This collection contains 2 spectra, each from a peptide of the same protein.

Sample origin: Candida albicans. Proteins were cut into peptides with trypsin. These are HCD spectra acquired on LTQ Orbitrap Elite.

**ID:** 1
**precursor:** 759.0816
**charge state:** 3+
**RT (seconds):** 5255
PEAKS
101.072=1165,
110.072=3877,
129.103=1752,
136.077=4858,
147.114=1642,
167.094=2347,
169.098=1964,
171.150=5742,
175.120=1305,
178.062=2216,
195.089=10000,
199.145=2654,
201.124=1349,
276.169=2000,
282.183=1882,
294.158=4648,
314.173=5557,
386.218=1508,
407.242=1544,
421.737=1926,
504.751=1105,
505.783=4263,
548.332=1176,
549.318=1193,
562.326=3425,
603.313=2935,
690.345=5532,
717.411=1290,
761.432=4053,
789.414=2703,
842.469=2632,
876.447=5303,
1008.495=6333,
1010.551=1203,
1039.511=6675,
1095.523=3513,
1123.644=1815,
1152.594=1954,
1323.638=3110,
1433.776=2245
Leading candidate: GHVLLGGHAPALIYSVSPTETR [0.99]
Peak labels:
ion	m/z
y1	175.120
y2	276.169
y5	603.313
y6	690.345
y7	789.414
y8	876.447
y9	1039.511
y10	1152.594
y13	1433.776
b2	195.089
b3	294.158
b4	407.242
b8^2	386.218
b9	842.469
b9^2	421.737
b11	1010.551
b11^2	505.783
b12	1123.644
b12^2	562.326
a2	167.094
internal AP	169.098
internal PAL	282.183
imm(H)	110.072
imm(Y)	136.077

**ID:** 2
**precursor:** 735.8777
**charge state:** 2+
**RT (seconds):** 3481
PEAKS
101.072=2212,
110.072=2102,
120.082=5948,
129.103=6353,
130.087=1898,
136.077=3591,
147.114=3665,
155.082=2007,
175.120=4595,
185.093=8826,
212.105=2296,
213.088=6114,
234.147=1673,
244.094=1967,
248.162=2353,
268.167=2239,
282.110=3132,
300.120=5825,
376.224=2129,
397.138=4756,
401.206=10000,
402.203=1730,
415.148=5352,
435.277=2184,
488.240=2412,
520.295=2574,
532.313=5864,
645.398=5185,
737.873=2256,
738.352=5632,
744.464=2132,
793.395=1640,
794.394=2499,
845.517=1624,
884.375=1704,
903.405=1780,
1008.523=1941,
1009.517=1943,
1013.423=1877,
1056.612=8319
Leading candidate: DPSDPNTVIGVQTK [0.99]
Peak labels:
ion	m/z
y1	147.114
y2	248.162
y3	376.224
y5	532.313
y6	645.398
y7	744.464
y8	845.517
y10	1056.612
b2	213.088
b3	300.120
b4	415.148
y1-H2O	129.103
y1-NH3	130.087
y10-NH3^2	520.295
b3-H2O	282.110
b4-H2O	397.138
a2	185.093
internal PN	212.105
imm(Q)	101.072

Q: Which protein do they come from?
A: Squalene epoxidase ERG1 (ERG1, Q92206).

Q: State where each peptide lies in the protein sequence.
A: DPSDPNTVIGVQTK (170-183), GHVLLGGHAPALIYSVSPTETR (238-259).

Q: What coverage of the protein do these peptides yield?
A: 7%, that is 36 of 496 residues.